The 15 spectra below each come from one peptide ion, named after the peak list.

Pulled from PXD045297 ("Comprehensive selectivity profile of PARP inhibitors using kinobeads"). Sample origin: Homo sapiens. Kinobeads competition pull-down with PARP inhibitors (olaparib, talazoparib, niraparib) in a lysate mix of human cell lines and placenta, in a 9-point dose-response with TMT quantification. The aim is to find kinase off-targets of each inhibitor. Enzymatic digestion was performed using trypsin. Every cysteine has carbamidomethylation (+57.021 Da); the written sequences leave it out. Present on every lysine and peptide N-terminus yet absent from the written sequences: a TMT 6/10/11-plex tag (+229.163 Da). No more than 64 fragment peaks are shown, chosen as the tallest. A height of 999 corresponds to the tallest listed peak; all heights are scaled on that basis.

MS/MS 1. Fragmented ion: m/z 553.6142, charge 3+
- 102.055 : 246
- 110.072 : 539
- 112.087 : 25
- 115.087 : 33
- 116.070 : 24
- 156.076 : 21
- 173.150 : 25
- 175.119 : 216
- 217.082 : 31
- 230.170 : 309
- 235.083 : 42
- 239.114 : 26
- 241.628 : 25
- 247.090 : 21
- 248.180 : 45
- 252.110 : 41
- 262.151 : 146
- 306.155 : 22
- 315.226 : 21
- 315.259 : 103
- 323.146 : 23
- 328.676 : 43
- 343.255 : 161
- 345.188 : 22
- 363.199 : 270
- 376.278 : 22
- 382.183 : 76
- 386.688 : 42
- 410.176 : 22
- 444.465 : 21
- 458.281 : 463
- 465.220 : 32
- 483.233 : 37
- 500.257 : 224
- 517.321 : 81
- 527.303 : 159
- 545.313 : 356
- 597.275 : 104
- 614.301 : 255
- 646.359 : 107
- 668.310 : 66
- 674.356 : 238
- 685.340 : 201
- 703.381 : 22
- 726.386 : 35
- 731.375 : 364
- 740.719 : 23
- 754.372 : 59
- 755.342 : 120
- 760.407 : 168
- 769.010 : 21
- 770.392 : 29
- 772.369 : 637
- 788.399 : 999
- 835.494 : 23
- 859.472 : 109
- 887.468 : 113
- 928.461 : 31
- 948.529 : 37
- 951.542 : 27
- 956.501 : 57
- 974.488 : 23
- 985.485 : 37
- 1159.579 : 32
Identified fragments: immonium E (102.055); immonium H (110.072); immonium R-17 (112.087); y1 (175.119); SE internal (217.082); whole tag (230.170); HT internal (239.114); y4-18^2 (241.628); NH internal (252.110); y2 (262.151); a1 (315.259); ANH internal (323.146); b1 (343.255); y3-18 (345.188); y3 (363.199); y7^2 (386.688); SANH internal (410.176); b2 (458.281); y4-17 (483.233); y4 (500.257); a3 (517.321); b3-18 (527.303); b3 (545.313); y5-17 (597.275); y5 (614.301); a4 (646.359); y6-17 (668.310); b4 (674.356); y6 (685.340); a5 (703.381); b5 (731.375); y7-17 (755.342); a6 (760.407); b6-18 (770.392); y7 (772.369); b6 (788.399); a7 (859.472); b7 (887.468); y9 (928.461); y10 (985.485); b10 (1159.579)
Proposed peptide: IDSEGGVSANHTSR 99%
Modified residues: only the fixed ones | Elemental formula: C64[13C]4H112N21[15N]O26 | Monoisotopic mass: 1657.8223 Da | Matched intensity: 91% | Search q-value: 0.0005

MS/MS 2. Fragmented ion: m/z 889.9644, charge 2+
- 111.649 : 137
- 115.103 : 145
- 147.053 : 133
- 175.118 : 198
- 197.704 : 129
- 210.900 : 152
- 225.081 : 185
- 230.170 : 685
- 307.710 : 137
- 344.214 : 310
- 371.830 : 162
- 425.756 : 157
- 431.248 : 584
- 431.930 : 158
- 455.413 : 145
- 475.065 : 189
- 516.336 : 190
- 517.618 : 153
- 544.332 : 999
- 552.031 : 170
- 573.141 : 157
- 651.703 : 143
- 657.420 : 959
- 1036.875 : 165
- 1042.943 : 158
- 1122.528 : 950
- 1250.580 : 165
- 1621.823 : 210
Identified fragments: y1 (175.118); whole tag (230.170); b1 (344.214); b2 (431.248); a3 (516.336); b3 (544.332); b4 (657.420); y10 (1122.528)
Proposed peptide: NSLLPFANETNSSR 90%
Modified residues: only the fixed ones | Elemental formula: C73[13C]4H124N21[15N]O26 | Monoisotopic mass: 1777.9162 Da | Matched intensity: 61% | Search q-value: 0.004

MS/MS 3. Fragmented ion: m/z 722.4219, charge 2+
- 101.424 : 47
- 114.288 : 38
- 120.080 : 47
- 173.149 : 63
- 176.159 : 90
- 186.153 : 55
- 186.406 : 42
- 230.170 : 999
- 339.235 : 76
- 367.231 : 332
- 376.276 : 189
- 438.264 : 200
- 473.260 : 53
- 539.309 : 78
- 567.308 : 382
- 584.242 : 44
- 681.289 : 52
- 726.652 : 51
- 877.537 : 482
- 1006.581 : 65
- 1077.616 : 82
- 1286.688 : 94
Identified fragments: immonium F (120.080); whole tag (230.170); a1 (339.235); b1 (367.231); y1 (376.276); b2 (438.264); y8^2 (539.309); b3 (567.308); y6 (877.537); y7 (1006.581); y8 (1077.616)
Proposed peptide: HAEPGFSLK 98%
Modified residues: only the fixed ones | Elemental formula: C61[13C]8H108N14[15N]2O17 | Monoisotopic mass: 1442.8287 Da | Matched intensity: 82% | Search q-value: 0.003

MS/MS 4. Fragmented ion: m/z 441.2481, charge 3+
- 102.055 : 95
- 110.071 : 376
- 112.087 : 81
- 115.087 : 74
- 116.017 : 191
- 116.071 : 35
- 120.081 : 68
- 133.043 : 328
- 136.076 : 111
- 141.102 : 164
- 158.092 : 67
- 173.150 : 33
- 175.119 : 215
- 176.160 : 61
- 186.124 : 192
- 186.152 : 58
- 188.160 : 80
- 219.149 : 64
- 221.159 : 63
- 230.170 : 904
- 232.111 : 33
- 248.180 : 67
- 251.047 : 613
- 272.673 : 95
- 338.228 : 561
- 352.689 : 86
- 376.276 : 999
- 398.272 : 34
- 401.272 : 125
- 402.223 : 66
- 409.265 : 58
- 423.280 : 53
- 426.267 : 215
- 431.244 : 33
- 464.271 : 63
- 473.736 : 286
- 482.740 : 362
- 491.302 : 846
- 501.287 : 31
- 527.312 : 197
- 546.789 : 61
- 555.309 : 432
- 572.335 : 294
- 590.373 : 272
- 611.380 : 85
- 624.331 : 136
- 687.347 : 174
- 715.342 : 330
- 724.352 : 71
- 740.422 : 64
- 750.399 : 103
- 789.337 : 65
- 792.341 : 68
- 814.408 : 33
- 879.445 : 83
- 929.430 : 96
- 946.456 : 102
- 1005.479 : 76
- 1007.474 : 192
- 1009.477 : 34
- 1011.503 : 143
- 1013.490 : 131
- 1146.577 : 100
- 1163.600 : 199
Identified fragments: immonium E (102.055); immonium R-17 (112.087); immonium C(cam) (133.043); whole tag (230.170); y1 (376.276); b2-17 (426.267); b6^2 (473.736); y2 (491.302); b3-17 (555.309); b3 (572.335); y3 (590.373); b4-17 (715.342); y4 (750.399); b5-17 (814.408); y5 (879.445); b6-17 (929.430); b6 (946.456)
Proposed peptide: GRECVDK 98%
Modified residues: only the fixed ones | Elemental formula: C49[13C]8H98N14[15N]2O17S | Monoisotopic mass: 1320.7226 Da | Matched intensity: 48% | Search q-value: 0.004

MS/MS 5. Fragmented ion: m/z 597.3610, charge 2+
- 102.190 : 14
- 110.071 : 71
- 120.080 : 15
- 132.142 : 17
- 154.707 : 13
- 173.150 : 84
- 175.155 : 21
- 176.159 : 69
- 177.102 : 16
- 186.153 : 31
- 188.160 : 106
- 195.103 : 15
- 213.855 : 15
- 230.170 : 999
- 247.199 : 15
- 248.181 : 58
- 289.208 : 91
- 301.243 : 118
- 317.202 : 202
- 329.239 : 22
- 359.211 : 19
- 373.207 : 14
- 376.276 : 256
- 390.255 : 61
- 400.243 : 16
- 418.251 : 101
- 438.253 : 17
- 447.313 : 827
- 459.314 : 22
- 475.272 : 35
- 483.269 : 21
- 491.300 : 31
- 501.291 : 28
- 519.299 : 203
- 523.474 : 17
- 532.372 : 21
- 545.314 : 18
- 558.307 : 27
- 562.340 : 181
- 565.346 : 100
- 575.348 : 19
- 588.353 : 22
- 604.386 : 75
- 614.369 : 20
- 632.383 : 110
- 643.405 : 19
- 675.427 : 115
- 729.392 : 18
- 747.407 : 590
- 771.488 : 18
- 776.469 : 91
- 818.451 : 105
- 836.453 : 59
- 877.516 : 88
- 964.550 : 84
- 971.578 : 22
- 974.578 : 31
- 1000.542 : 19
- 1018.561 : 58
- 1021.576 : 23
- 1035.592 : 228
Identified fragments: whole tag (230.170); a1 (289.208); b1 (317.202); y1 (376.276); a2 (390.255); b2-18 (400.243); b2 (418.251); y2 (447.313); a3 (491.300); b3-18 (501.291); b3 (519.299); y3-17 (545.314); y3 (562.340); prec-18^2 (588.353); a4 (604.386); b4-18 (614.369); b4 (632.383); y4 (675.427); b5-18 (729.392); b5 (747.407); y5 (776.469); b6 (818.451); y6 (877.516)
Proposed peptide: STTLDAK 99%
Modified residues: only the fixed ones | Elemental formula: C46[13C]8H94N10[15N]2O17 | Monoisotopic mass: 1192.7069 Da | Matched intensity: 73% | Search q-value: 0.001

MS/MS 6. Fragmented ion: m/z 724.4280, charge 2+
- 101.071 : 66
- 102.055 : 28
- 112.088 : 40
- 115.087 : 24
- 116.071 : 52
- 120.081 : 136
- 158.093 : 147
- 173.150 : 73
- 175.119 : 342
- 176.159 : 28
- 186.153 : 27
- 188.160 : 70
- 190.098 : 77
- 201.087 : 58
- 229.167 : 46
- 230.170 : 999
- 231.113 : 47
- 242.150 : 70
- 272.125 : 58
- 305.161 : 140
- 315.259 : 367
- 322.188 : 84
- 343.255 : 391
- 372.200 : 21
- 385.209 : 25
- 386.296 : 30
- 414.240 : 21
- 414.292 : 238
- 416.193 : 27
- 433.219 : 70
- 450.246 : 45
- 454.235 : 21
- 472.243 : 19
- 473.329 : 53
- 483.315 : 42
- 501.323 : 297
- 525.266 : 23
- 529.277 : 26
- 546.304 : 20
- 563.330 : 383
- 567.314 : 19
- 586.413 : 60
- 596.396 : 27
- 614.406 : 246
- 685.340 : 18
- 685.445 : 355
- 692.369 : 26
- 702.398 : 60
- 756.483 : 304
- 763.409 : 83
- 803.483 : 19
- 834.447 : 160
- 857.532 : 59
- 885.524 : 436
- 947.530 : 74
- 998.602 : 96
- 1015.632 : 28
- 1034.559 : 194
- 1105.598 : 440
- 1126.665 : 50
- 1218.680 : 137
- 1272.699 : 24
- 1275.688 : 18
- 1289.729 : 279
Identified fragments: immonium Q (101.071); immonium E (102.055); immonium R-17 (112.088); immonium F (120.081); y1-17 (158.093); y1 (175.119); AE internal (201.087); whole tag (230.170); LQ internal (242.150); AAE internal (272.125); y2-17 (305.161); a1 (315.259); y2 (322.188); b1 (343.255); IAAE internal (385.209); a2 (386.296); b2 (414.292); y3-17 (433.219); y3 (450.246); a3 (473.329); b3-18 (483.315); b3 (501.323); y4-17 (546.304); y4 (563.330); a4 (586.413); b4-18 (596.396); b4 (614.406); b5 (685.445); y5 (692.369); b6 (756.483); y6 (763.409); y7 (834.447); a7 (857.532); b7 (885.524); y8 (947.530); b8 (998.602); y9 (1034.559); y10 (1105.598); b9 (1126.665)
Proposed peptide: LASIAAELQFR 99%
Modified residues: only the fixed ones | Elemental formula: C63[13C]4H111N16[15N]O18 | Monoisotopic mass: 1446.8398 Da | Matched intensity: 85% | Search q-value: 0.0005

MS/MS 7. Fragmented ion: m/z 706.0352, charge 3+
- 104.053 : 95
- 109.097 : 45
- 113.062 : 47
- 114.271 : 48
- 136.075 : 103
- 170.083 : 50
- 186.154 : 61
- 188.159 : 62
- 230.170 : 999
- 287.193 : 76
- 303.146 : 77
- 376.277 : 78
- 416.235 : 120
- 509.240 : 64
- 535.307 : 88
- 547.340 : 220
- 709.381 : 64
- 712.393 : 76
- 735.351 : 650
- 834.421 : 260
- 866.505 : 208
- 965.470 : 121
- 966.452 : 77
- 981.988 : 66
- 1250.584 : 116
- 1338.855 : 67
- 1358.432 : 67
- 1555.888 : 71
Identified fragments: immonium M (104.053); immonium Y (136.075); whole tag (230.170); b1 (287.193); y1 (376.277); b2 (416.235); a3 (535.307); y3 (547.340); b5 (735.351); b6 (834.421); y5 (866.505); b7 (965.470); b10 (1250.584)
Proposed peptide: GEFGDVMLGDYRGNK 99%
Modified residues: only the fixed ones | Elemental formula: C87[13C]8H148N22[15N]2O28S | Monoisotopic mass: 2115.0825 Da | Matched intensity: 77% | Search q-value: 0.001

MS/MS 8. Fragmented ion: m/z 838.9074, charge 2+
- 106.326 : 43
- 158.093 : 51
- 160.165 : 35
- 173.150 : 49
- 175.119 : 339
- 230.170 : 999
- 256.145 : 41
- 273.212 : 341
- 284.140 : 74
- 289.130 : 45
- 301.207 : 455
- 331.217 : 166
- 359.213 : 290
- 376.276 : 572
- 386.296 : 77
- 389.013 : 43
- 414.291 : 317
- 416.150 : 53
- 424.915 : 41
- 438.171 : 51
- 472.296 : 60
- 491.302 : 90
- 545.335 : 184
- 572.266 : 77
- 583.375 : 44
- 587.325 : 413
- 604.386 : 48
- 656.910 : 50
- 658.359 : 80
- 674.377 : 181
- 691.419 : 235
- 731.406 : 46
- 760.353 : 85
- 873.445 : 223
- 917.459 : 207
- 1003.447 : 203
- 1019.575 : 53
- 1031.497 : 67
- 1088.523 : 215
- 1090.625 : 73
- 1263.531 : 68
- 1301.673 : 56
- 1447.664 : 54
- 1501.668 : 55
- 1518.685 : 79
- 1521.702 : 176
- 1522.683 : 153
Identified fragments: y1-17 (158.093); y1 (175.119); whole tag (230.170); PW-28 internal (256.145); a1 (273.212); PW internal (284.140); y2-17 (289.130); b1 (301.207); a2 (386.296); b2 (414.291); b3 (545.335); y4-17 (572.266); b4 (674.377); b5 (731.406); y6 (760.353); b7 (917.459); y9 (1003.447); b8 (1031.497); b9 (1088.523); y11 (1263.531)
Proposed peptide: ALMEGGENGPWMR 99%
Modified residues: only the fixed ones | Elemental formula: C69[13C]4H114N19[15N]O21S2 | Monoisotopic mass: 1675.8013 Da | Matched intensity: 55% | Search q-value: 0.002

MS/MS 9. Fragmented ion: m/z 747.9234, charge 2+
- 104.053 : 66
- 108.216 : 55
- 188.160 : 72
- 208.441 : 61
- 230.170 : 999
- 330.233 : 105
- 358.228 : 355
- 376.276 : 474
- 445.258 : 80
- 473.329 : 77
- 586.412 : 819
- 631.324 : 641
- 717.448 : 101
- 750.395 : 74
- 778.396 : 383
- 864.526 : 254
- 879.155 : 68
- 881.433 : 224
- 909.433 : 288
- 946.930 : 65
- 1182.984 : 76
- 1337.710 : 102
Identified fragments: immonium M (104.053); whole tag (230.170); a1 (330.233); b1 (358.228); y1 (376.276); b2 (445.258); y3 (586.412); b4 (631.324); y4 (717.448); a5 (750.395); b5 (778.396); y5 (864.526); a6 (881.433); b6 (909.433)
Proposed peptide: QSADFMPLK 99%
Modified residues: only the fixed ones | Elemental formula: C62[13C]8H113N13[15N]2O18S | Monoisotopic mass: 1493.8318 Da | Matched intensity: 89% | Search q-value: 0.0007

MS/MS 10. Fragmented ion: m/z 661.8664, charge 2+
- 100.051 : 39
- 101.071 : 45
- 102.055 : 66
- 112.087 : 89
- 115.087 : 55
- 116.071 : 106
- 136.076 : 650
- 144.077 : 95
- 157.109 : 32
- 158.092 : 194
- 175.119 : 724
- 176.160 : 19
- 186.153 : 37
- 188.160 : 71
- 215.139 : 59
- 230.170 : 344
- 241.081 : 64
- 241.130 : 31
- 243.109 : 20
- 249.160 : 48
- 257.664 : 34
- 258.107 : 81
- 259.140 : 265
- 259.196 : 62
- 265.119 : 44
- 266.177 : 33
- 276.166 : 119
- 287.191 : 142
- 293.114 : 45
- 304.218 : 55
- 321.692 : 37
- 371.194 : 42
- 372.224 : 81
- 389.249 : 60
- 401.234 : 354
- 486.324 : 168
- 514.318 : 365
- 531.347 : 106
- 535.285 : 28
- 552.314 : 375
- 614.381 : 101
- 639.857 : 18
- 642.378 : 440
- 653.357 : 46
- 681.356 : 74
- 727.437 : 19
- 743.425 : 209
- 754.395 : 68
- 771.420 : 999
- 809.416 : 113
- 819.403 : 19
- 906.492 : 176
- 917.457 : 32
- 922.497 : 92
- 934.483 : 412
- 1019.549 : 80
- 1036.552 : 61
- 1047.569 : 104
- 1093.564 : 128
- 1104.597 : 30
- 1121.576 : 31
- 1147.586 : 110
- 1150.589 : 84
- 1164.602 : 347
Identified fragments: immonium Q (101.071); immonium E (102.055); immonium R-17 (112.087); immonium Y (136.076); y1-18 (157.109); y1-17 (158.092); y1 (175.119); LT internal (215.139); whole tag (230.170); QE internal (258.107); y2-17 (259.140); a1 (259.196); EY-28 internal (265.119); y2 (276.166); b1 (287.191); EY internal (293.114); LQE internal (371.194); y3-17 (372.224); y3 (389.249); b2 (401.234); a3 (486.324); b3 (514.318); y4-17 (535.285); y4 (552.314); a4 (614.381); b4 (642.378); prec-17^2 (653.357); y5 (681.356); a5 (743.425); b5-17 (754.395); b5 (771.420); y6 (809.416); a6 (906.492); b6-17 (917.457); y7 (922.497); b6 (934.483); y8 (1036.552); b7 (1047.569)
Proposed peptide: GNLQEYLTR 99%
Modified residues: only the fixed ones | Elemental formula: C55[13C]4H96N15[15N]O18 | Monoisotopic mass: 1321.7193 Da | Matched intensity: 81% | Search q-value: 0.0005

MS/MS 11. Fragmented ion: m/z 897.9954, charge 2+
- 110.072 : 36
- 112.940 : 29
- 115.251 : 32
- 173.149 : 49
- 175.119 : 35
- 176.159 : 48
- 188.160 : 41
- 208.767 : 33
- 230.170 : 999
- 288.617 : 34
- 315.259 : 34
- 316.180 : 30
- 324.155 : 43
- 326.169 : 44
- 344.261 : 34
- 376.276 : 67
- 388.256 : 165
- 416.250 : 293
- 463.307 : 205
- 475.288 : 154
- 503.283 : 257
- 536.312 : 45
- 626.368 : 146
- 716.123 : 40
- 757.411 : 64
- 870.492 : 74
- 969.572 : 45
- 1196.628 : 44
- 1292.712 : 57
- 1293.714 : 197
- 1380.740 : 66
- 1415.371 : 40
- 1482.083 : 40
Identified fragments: whole tag (230.170); PPE internal (324.155); PEV internal (326.169); y1 (376.276); a1 (388.256); b1 (416.250); y2 (463.307); a2 (475.288); b2 (503.283); y3 (626.368); y4 (757.411); y5 (870.492); y6 (969.572); y9 (1292.712)
Proposed peptide: WSPPEVLMYSK 99%
Modified residues: only the fixed ones | Elemental formula: C79[13C]8H133N15[15N]2O21S | Monoisotopic mass: 1793.9792 Da | Matched intensity: 74% | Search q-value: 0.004

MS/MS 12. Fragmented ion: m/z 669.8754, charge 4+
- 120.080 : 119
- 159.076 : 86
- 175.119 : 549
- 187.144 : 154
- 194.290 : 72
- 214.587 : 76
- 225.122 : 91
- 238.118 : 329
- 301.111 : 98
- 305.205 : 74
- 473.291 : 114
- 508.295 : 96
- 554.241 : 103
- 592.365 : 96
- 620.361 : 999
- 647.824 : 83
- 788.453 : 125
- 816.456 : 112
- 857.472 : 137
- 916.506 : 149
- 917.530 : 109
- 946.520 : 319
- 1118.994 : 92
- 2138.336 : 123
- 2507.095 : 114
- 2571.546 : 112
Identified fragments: immonium F (120.080); AS internal (159.076); y1 (175.119); b3 (473.291); y4 (508.295); a4 (592.365); b4 (620.361); b6 (788.453); y16^2 (816.456); b7-18 (857.472); y8-17 (916.506); b8 (946.520)
Proposed peptide: VGSFPASAVTLADAGGLPATRPVHR 90%
Modified residues: only the fixed ones | Elemental formula: C116[13C]4H195N34[15N]O34 | Monoisotopic mass: 2675.4710 Da | Matched intensity: 64% | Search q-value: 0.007

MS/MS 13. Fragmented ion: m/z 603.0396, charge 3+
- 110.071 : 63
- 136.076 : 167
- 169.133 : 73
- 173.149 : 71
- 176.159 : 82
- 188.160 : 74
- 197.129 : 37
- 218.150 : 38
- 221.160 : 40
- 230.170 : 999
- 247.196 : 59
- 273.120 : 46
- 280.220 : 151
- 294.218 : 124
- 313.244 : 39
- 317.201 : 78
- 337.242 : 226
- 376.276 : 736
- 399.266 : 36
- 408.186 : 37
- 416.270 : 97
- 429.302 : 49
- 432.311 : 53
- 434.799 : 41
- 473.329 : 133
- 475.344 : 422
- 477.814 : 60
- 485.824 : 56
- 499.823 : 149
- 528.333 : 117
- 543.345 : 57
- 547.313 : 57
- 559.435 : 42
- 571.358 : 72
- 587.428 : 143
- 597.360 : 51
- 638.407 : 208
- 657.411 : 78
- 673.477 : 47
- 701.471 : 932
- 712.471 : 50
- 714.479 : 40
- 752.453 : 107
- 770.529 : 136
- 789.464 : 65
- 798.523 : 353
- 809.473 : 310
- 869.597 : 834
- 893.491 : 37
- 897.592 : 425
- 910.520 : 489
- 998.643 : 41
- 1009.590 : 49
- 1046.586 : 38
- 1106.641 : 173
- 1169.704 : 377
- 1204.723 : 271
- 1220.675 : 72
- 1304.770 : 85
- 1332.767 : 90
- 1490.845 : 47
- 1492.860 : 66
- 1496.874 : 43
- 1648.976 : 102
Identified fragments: immonium Y (136.076); PV-28 internal (169.133); PV internal (197.129); whole tag (230.170); TGN internal (273.120); b1^2 (294.218); y1 (376.276); y2 (475.344); b5^2 (499.823); b6^2 (528.333); a1 (559.435); b1 (587.428); prec-17^3 (597.360); y3 (638.407); a2 (673.477); b2 (701.471); y4 (752.453); a3 (770.529); b3 (798.523); y5 (809.473); a4 (869.597); y6-17 (893.491); b4 (897.592); y6 (910.520); b5 (998.643); y7 (1009.590); y8 (1106.641); b7 (1169.704); y9 (1220.675); a8 (1304.770); b8 (1332.767)
Proposed peptide: KNPVTGNYVK 99%
Modified residues: only the fixed ones | Elemental formula: C74[13C]12H142N17[15N]3O21 | Monoisotopic mass: 1806.0972 Da | Matched intensity: 76% | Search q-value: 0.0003

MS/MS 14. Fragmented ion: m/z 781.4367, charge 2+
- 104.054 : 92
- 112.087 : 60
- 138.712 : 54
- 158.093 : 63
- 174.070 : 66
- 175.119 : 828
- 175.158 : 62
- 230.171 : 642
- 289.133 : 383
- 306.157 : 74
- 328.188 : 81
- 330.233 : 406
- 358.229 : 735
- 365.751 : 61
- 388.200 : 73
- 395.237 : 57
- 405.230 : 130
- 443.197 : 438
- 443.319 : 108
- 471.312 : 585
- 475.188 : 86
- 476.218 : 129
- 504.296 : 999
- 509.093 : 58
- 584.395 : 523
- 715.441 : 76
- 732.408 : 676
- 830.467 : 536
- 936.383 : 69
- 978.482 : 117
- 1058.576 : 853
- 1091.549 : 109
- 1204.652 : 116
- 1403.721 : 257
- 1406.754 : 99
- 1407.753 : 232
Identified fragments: immonium M (104.054); immonium R-17 (112.087); y1-17 (158.093); y1 (175.119); whole tag (230.171); y2-17 (289.133); y2 (306.157); LDV internal (328.188); a1 (330.233); b1 (358.229); y3-17 (388.200); y3 (405.230); a2 (443.319); b2 (471.312); MDLD internal (475.188); y4 (504.296); b3 (584.395); b4 (715.441); y6 (732.408); b5 (830.467); y8 (978.482); b7 (1058.576); y9 (1091.549); y10 (1204.652)
Proposed peptide: QLLMDLDVVMR 99%
Modified residues: only the fixed ones | Elemental formula: C65[13C]4H121N16[15N]O19S2 | Monoisotopic mass: 1560.8571 Da | Matched intensity: 84% | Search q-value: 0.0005

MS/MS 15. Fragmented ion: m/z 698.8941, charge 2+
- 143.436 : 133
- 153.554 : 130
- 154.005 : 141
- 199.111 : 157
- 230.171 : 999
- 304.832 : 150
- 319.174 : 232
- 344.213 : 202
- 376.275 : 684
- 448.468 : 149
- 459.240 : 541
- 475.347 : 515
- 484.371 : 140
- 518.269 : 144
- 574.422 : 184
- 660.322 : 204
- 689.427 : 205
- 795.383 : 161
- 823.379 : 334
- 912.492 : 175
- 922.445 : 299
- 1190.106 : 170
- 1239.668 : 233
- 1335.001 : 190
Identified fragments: whole tag (230.171); b1 (344.213); y1 (376.275); b2 (459.240); y2 (475.347); a3 (518.269); y3 (574.422); b4 (660.322); a5 (795.383); b5 (823.379); b6 (922.445)
Proposed peptide: NDSNYVVK 99%
Modified residues: only the fixed ones | Elemental formula: C56[13C]8H103N13[15N]2O19 | Monoisotopic mass: 1395.7764 Da | Matched intensity: 66% | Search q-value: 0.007